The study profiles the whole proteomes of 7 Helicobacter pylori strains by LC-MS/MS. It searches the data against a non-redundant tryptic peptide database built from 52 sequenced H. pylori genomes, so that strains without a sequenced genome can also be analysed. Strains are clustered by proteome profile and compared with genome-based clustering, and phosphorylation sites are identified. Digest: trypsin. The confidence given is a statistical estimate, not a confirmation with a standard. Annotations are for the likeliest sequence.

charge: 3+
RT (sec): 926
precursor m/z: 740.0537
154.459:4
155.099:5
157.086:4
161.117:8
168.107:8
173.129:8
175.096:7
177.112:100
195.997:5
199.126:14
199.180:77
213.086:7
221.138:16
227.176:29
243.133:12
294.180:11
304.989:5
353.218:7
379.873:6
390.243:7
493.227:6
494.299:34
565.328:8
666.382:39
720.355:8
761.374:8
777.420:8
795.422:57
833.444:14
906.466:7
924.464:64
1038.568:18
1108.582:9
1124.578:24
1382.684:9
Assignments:
  199.180 a2
  227.176 b2
  294.180 y2
  390.243 b3
  666.382 b5
  720.355 y12 2+
  833.444 y14 2+
  906.466 y15-NH3 2+
Match: IIYYILSKINPM[+15.9949]TDQDFK
Match confidence: probable
Modified residues: oxidation on M12 | Calculated mass: 2217.1391 Da | Mass error: +0.1 ppm | Backbone bonds with an ion: 6 of 17 | From protein: Initiator Rep protein WH1 domain-containing protein (AA973_07340, A0A1A9HCR3) | Protein's organism: Helicobacter pylori | Neutral mass: 2217.139 Da | Order taken from the database: S7-D16, F17-K18